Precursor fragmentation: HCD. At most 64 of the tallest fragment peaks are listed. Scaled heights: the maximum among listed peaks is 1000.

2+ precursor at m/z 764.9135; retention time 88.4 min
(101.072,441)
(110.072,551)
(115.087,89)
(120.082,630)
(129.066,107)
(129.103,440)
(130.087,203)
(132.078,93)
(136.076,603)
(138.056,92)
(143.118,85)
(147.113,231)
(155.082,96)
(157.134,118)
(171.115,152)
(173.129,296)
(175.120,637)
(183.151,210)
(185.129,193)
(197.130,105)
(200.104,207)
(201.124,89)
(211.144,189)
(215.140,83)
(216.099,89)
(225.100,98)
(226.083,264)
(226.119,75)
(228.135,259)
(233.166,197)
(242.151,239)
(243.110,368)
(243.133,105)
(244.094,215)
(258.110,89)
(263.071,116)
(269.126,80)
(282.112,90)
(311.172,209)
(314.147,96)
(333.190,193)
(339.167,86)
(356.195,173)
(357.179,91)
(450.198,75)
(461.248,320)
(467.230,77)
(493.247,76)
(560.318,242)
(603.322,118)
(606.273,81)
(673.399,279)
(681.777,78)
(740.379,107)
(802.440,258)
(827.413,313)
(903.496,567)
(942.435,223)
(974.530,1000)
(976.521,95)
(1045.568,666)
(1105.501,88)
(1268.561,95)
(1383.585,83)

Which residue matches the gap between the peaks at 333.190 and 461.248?
The gap is 128.058, which matches glutamine (Q), residue mass 128.059.

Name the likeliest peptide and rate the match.
AGLNQAATELVQASR
Estimated probability: 0.99

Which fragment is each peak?
101.072 (a2), 129.066 (b2), 175.120 (y1), 242.151 (b3), 314.147 (internal NQA), 333.190 (y3), 339.167 (b4-17), 356.195 (b4), 461.248 (y4), 467.230 (b5-17), 560.318 (y5), 673.399 (y6), 802.440 (y7), 903.496 (y8), 974.530 (y9), 1045.568 (y10)

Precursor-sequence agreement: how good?
Theory gives m/z 764.9075; the error is then +7.8 ppm.

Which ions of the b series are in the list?
b2, b3 and b4.

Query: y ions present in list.
y1, y3, y4, y5, y6, y7, y8, y9 and y10.

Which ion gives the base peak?
Assignment for m/z 974.530: y9, i.e. the last 9 residues (ATELVQASR), charge 1+.